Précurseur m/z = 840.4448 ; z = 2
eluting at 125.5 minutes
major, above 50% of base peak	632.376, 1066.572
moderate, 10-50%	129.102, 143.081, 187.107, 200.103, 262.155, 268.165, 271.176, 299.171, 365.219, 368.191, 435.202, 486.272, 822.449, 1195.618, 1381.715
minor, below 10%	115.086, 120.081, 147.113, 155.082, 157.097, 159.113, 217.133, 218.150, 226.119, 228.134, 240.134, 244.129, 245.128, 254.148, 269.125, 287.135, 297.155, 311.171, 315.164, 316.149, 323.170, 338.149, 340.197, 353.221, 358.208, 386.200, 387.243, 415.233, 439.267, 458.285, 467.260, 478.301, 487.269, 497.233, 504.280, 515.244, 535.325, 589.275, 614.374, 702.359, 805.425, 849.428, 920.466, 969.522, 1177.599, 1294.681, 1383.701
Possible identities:
#1 AAGVSVEPFW[Trp->Kynurenin]PGLFAK (confidence 90%)
PTMs: oxidation to kynurenine on W10 | Elemental formula: C81H118N18O21 | Theoretical neutral mass: 1678.8719 Da | Error: +1.9 ppm | Explained intensity: 84% | Bonds covered: 14 of 15 | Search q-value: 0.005 | Protein match: Large ribosomal subunit protein P1 (Rplp1, P47955) | Organism: Mus musculus
Peak labels: 632.38 -> y6, 1066.57 -> y9, 200.10 -> b3, 271.18 -> a4, 129.10 -> y1-H2O, 368.19 -> b5-H2O, 435.20 -> PFW[Trp->Kynurenin] internal, 1195.62 -> y10, 1381.72 -> y12, 143.08 -> b2, 822.45 -> y7, 299.17 -> b4, 187.11 -> VS internal, 365.22 -> y3, 486.27 -> PGLFA internal, 268.17 -> PGL internal, 159.11 -> VS-CO internal, 805.43 -> y7-NH3, 415.23 -> PGLF internal, 702.36 -> PFW[Trp->Kynurenin]PGL internal, 1177.60 -> y10-H2O, 386.20 -> b5, 115.09 -> a2, 244.13 -> GVS internal, 245.13 -> PF internal, 226.12 -> GVS-H2O internal, 217.13 -> PF-CO internal, 120.08 -> imm. F, 338.15 -> FW[Trp->Kynurenin] internal, 1294.68 -> y11, 218.15 -> y2, 155.08 -> PG internal, 467.26 -> b6-H2O, 478.30 -> y4, 316.15 -> SVE internal, 147.11 -> y1, 969.52 -> y8, 535.33 -> y5, 358.21 -> a5, 315.16 -> AGVS internal, 157.10 -> GV internal, 228.13 -> AGV internal, 589.28 -> PFW[Trp->Kynurenin]PG internal

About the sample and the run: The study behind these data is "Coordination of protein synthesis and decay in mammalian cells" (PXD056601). Biological source: Mus musculus. enzyme=trypsin. Spectra were recorded on Orbitrap Exploris 480 using HCD fragmentation.